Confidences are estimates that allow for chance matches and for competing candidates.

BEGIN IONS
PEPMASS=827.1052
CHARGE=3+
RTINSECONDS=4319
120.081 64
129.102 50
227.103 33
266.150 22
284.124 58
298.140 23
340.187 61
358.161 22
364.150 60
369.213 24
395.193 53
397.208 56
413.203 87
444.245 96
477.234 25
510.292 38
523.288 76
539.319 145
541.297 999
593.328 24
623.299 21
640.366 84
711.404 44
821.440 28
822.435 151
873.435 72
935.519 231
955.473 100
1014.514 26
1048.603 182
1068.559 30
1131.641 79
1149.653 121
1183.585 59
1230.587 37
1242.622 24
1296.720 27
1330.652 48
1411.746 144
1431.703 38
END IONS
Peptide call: KAPEIPADIITFDLEDAVPPAEK
Estimated probability: 0.99
Calculated mass: 2478.2894 Da
Bond coverage: 12 of 22
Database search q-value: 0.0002
Peptide ends: one end was not made by the enzyme
Order not fixed by the main ion series: K1-I5, P6-D8, E15-D16, P20-K23
Labelled peaks: y4 444.245, y5 541.297, y6 640.366, y7 711.404, y9 955.473, y10 1068.559, y11 1183.585, y12 1330.652, y13 1431.703, b5 539.319, b8 822.435, b9 935.519, b10 1048.603, b11 1149.653, b12 1296.720, b13 1411.746, y1-H2O 129.102, y5-H2O 523.288, b11-H2O 1131.641, internal PE 227.103, internal PPA 266.150, internal PAD 284.124, internal APE 298.140, internal PEI 340.187, internal DLE 358.161, internal TFD 364.150, internal PPAE 395.193, internal IPAD 397.208, internal ITFD 477.234, internal PADII 510.292, internal PEIPAD 623.299, F immonium 120.081

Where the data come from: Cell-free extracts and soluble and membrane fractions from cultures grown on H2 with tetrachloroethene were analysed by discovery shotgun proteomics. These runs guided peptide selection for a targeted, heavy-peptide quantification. The proteins had been digested by trypsin. Data acquired on Orbitrap Exploris 480.